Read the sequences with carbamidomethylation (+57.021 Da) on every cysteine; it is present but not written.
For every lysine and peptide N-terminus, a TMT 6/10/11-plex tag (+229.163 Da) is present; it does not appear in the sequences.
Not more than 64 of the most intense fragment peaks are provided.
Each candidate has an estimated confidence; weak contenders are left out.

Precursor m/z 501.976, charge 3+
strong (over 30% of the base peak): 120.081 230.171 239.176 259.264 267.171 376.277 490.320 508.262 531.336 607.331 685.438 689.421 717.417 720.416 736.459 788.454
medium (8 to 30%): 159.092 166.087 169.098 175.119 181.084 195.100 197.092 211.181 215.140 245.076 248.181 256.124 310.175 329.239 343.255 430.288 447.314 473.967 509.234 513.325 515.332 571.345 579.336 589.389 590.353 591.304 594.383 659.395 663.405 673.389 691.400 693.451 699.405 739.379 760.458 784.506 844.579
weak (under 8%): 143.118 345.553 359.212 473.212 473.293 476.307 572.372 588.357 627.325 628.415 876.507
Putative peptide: YDVLVGINLLR
Est. probability: 99%
Bonds covered: 7 of 10
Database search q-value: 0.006
Protein match: UvrABC system protein B (uvrB, P37954)
Protein positions: 496-506
Precursor neutral mass: 1502.906 Da
Order not fixed by the main ion series: Y1-D2, N8-L10
Annotation: y1 (175.119); y4 (515.332); y5 (628.415); y6 (685.438); y7 (784.506); b2 (508.262); b3 (607.331); b4 (720.416); b6 (876.507); y9-NH3++ (490.320); a3 (579.336); cleaved tag (230.171)

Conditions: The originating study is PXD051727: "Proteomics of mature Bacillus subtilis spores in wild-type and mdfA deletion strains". Sample origin: Bacillus subtilis PY79. Experimental condition: strain: PY79; material: mature spores; extract: high pH reversed-phase peptide fraction; fraction: 7. The digesting enzyme was trypsin. Which instrument? Orbitrap Fusion.